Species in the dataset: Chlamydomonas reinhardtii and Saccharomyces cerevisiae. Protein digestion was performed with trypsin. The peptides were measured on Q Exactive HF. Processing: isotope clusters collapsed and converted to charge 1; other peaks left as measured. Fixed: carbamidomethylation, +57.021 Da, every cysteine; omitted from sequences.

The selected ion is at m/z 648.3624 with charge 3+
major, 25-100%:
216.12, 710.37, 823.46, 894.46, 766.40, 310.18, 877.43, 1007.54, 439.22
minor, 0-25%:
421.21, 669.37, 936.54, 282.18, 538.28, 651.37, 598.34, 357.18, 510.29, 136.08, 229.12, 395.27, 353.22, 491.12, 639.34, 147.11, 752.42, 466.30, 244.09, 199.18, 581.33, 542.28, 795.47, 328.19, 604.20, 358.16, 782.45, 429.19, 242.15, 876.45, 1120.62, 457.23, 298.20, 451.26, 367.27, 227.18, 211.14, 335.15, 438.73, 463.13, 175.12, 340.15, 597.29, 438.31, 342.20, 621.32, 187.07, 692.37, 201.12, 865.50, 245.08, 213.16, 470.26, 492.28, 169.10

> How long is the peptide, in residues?
The peptide has 17 residues.

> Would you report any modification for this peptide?
No.

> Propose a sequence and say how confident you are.
APLAIDEILLQDLVEYK (confident)

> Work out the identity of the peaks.
147.11 is y1, 310.18 is y2, 439.22 is y3, 538.28 is y4, 651.37 is y5, 766.40 is y6, 894.46 is y7, 1007.54 is y8, 1120.62 is y9, 169.10 is b2, 282.18 is b3, 353.22 is b4, 466.30 is b5, 581.33 is b6, 710.37 is b7, 823.46 is b8, 936.54 is b9, 421.21 is y3-H2O, 876.45 is y7-H2O, 877.43 is y7-NH3, 438.73 is y7-H2O++, 438.31 is a5, 795.47 is a8, 199.18 is internal IL-CO, 201.12 is internal ID-CO, 211.14 is internal PL, 213.16 is internal LV, 227.18 is internal IL, 229.12 is internal ID, 242.15 is internal LQ, 244.09 is internal QD, 245.08 is internal DE, 328.19 is internal DLV, 340.15 is internal IDE-H2O, 342.20 is internal LVE, 357.18 is internal LQD, 358.16 is internal IDE, 395.27 is internal PLAI, 429.19 is internal AIDE, 457.23 is internal DLVE, 470.26 is internal LLQD, 510.29 is internal PLAID, 639.34 is internal PLAIDE, 136.08 is Y immonium

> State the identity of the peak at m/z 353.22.
What appears at m/z 353.22 is b4, namely the first 4 residues (APLA), charge 1+.

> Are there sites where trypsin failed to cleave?
There are none.